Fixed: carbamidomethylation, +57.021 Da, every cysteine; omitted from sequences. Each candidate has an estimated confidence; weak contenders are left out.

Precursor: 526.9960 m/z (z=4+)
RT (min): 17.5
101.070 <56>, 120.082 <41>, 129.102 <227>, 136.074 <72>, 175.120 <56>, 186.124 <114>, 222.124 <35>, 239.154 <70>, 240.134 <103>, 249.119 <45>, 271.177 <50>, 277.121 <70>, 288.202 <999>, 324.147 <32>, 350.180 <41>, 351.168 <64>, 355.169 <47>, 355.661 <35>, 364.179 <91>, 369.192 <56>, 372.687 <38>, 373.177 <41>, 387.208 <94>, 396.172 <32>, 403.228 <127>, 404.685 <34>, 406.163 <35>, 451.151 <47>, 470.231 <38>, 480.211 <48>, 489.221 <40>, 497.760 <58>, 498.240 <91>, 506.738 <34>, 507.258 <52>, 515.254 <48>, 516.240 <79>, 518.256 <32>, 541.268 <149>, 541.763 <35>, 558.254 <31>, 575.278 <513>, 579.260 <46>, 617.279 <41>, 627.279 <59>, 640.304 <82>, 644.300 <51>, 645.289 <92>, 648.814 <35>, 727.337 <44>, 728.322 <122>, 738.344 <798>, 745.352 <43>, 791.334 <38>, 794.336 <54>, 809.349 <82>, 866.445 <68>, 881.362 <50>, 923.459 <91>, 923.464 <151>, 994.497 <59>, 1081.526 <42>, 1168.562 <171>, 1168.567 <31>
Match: QKFEEM[Oxidation]QSSAGKYGDDLR (very high, 99%)
Chemical formula: C88H137N25O33S
Share of listed intensity explained: 72%
Residues whose order the peaks leave open: Q1-M6
What each peak is: 288.202: y2 | 738.344: y6 | 575.278: y5 | 1168.562: y11 | 541.268: y10²⁺ | 403.228: y3 | 186.124: GK internal | 240.134: b2-NH3 | 387.208: b3-NH3 | 645.289: b5-NH3 | 923.459: y8 | 640.304: y12-NH3²⁺ | 809.349: b6 | 516.240: b4-NH3 | 136.074: immonium Y | 277.121: FE internal | 239.154: b2-H2O | 866.445: y7 | 994.497: y9 | 497.760: y9²⁺ | 175.120: y1 | 101.070: a1 | 644.300: b17³⁺ | 271.177: y2-NH3 | 515.254: b4-H2O | 745.352: b6-CH4SO | 1081.526: y10 | 120.082: immonium F | 791.334: b6-H2O | 406.163: FEE internal | 648.814: y12²⁺ | 396.172: b6-H2O²⁺ | 518.256: y4 | 558.254: y5-NH3

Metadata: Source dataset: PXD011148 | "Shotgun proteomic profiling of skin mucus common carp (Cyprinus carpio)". The sample under study is from Cyprinus carpio. Recorded for this sample: material: skin mucus; treatment: non-exposed control; group: non-exposed control. The digest was prepared with trypsin. The spectra were recorded on TripleTOF 5600.